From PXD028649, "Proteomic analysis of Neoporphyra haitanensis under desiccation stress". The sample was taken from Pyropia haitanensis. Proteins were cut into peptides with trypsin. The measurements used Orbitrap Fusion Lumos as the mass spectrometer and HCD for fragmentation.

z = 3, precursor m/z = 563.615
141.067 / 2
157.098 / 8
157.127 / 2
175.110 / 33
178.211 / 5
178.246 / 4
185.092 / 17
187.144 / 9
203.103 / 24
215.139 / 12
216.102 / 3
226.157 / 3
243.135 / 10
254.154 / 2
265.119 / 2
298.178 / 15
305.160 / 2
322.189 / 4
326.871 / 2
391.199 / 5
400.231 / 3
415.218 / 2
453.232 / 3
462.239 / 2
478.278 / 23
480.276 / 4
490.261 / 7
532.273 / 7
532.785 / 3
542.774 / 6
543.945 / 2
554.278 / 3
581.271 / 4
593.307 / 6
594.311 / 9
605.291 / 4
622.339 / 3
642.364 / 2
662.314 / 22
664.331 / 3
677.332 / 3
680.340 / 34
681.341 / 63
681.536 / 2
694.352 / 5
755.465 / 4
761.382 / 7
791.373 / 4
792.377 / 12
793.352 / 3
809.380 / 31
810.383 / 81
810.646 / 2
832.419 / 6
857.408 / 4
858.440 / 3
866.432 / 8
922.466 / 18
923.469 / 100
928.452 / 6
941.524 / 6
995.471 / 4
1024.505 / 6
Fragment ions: no assignments
Suggested sequence: unassigned
Measured neutral mass: 1687.823 Da